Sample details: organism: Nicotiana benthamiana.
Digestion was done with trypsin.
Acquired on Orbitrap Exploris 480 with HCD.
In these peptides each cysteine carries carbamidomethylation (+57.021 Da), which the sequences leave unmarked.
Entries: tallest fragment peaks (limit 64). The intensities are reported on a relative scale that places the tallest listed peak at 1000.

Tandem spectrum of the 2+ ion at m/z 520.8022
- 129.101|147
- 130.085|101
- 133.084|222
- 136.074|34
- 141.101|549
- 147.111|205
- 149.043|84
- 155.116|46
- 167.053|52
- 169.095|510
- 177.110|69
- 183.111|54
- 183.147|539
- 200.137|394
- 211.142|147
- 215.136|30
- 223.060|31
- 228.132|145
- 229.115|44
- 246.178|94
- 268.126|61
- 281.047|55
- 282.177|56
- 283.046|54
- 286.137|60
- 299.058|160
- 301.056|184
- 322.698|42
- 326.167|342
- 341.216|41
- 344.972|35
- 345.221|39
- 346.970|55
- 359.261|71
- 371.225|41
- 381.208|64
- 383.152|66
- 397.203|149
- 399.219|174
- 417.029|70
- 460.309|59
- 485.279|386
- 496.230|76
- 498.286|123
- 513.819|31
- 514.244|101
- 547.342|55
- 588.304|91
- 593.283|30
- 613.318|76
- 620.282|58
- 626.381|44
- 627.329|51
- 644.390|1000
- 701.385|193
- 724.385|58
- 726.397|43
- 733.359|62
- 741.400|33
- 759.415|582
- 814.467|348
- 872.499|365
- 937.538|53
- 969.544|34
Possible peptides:
1. APIDPSTLVK (prob. 0.50)
2. APLDPSTLVK (prob. 0.50)
These differ only by I and L, which have the same mass.
Fragment matches (first sequence):
mz,ion
129.10,y1-H2O
130.09,y1-NH3
141.10,a2
147.11,y1
169.10,b2
183.15,PI-CO internal
211.14,PI internal
215.14,TL internal
229.12,ID internal
246.18,y2
268.13,PST-H2O internal
282.18,b3
286.14,PST internal
322.70,y6^2
326.17,PID internal
359.26,y3
397.20,b4
399.22,PSTL internal
460.31,y4
485.28,y9^2
498.29,PSTLV internal
547.34,y5
626.38,y6-H2O
644.39,y6
741.40,y7-H2O
759.42,y7
872.50,y8
969.54,y9